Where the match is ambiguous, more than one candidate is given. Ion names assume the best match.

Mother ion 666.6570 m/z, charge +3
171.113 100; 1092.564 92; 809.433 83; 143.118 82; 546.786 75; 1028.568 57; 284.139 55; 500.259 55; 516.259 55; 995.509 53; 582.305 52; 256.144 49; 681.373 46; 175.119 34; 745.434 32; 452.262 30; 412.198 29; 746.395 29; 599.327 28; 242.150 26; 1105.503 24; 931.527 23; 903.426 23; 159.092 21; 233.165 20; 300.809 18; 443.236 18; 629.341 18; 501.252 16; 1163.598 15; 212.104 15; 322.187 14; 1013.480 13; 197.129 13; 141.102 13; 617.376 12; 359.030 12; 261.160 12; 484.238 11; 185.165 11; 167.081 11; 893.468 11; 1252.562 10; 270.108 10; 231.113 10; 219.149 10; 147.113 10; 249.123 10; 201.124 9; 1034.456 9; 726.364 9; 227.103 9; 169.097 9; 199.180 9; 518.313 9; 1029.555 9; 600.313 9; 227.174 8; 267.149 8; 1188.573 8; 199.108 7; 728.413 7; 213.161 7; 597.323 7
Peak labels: y1 175.119, y4 443.236, y5 500.259, y6-17 582.305, y6 599.327, y7 746.395, y8 893.468, b7 903.426, b8 1034.456, b9 1105.503, b10-64 1188.573, b10 1252.562
Ranked matches:
1. RLDM[Oxidation]ELEMAFFVGPGNR [70%]
2. RLDMELEM[Oxidation]AFFVGPGNR [25%]
The peaks do not settle the modification site.

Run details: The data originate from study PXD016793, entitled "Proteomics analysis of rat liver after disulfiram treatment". Organism of origin: Rattus norvegicus. Sample conditions: strain: Sprague-Dawley; material: liver; treatment: disulfiram; dose: 100 mg/kg body weight; medium: standard diet; time: 12 weeks. Digestion enzyme: trypsin. Fragmentation was carried out by HCD, with Q Exactive as the instrument.